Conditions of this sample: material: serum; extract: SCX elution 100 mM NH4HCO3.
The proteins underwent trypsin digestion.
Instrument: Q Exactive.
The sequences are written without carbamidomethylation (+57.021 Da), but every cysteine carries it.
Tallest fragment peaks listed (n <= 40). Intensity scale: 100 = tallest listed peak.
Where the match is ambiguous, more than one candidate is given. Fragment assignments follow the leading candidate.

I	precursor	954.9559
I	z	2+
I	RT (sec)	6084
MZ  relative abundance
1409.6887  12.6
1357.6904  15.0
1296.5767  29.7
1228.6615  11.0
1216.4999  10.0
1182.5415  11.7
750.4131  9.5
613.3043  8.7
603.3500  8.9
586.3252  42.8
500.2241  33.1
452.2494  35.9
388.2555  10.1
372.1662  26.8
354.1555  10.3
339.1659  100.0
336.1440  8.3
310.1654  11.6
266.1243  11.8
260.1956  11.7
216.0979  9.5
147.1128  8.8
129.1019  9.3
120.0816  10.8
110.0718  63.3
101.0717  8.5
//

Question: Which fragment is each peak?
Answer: y1 +K (147.1128); y2 +I (260.1956); y3 +Q (388.2555); y5 +SQ (603.3500); y6 +F (750.4131); y10 (1182.5415); y11 +N (1296.5767); y12 +L (1409.6887); b3 +FSH (372.1662); b4 +Q (500.2241); b5 +L (613.3043); y1-H2O (129.1019); y5-NH3 (586.3252); b3-H2O (354.1555); internal SQ (216.0979); internal HQ (266.1243); Imm-Q (101.0717); Imm-H (110.0718); Imm-F (120.0816)

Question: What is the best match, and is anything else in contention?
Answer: FSHQLNSQGCFSQQIK - almost certain

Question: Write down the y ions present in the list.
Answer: y1, y2, y3, y5, y6, y10, y11 and y12.

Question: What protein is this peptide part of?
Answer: Alpha-2-macroglobulin (A2M, A0A8C0PDB0), residues 290 to 305.

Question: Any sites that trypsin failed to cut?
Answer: Zero missed sites.